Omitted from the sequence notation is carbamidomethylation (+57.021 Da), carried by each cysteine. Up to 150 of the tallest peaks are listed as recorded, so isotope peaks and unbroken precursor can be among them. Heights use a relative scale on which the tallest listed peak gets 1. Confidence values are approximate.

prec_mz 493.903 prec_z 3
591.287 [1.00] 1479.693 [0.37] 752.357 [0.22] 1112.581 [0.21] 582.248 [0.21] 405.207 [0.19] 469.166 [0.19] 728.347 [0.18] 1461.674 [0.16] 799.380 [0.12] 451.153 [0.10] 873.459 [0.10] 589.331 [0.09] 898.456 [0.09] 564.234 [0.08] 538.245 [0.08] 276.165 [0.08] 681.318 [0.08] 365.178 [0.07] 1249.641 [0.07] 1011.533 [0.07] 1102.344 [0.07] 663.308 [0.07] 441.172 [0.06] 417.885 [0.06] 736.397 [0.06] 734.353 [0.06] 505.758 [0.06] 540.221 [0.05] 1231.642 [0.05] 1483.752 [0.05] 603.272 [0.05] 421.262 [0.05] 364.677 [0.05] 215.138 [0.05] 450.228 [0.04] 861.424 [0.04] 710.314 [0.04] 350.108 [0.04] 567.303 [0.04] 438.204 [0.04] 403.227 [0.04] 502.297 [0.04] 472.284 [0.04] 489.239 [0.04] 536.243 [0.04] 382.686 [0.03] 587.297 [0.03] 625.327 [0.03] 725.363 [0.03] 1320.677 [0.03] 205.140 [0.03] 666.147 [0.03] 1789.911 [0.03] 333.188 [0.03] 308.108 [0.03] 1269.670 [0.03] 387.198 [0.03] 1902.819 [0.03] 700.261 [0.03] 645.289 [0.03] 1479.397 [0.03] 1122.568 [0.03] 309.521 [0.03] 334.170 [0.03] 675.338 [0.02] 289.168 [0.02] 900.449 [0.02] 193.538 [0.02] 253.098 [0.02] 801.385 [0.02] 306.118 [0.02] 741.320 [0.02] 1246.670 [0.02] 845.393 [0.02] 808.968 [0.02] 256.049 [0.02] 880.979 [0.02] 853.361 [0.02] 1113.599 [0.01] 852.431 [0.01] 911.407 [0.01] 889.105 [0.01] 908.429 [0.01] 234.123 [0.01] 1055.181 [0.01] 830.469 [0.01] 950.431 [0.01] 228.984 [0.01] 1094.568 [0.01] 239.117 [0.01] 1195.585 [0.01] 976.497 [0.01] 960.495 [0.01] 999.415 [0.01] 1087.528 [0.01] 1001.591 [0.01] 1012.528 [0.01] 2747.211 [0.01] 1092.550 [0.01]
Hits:
* DDHTIVAHWETR - confident, 99%
Mods: none | Molecular formula: C64H94N20O21 | Calculated mass: 1478.6902 Da | Matched intensity: 63% | Bonds covered: 9 of 11 | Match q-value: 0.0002 | Neutral mass: 1478.687 Da | Residues the ladder does not order: T11-R12
Ions assigned: y4 (591.287) | parent (1479.693) | b7 (752.357) | y9 (1112.581) | b5 (582.248) | y3 (405.207) | b4 (469.166) | y5 (728.347) | y6 (799.380) | b4-H2O (451.153) | y7 (898.456) | b5-H2O (564.234) | b9 2+ (538.245) | y2 (276.165) | b6 (681.318) | y10 (1249.641) | y8 (1011.533) | b6-H2O (663.308) | a4 (441.172) | b7-H2O (734.353) | y10-H2O (1231.642) | y5 2+ (364.677) | internal-TI (215.138) | b3-H2O (350.108) | y10 2+ (625.327) | y3-H2O (387.198) | y9-H2O (1094.568) | y8 13C (1012.528)

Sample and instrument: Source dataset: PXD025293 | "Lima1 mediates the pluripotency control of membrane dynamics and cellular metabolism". Derived from Mus musculus. The study examines the role of Lima1 in mouse embryos and pluripotent stem cells, including its control by the naive pluripotency circuit and its function in membrane blebbing and mitochondrial energetics. This proteomics dataset identifies potential Lima1 interactors by proximity-dependent biotinylation followed by enrichment of biotinylated peptides. Digested with trypsin. Spectrometer: timsTOF Pro. Processing: isotope clusters collapsed and converted to charge 1; other peaks left as measured.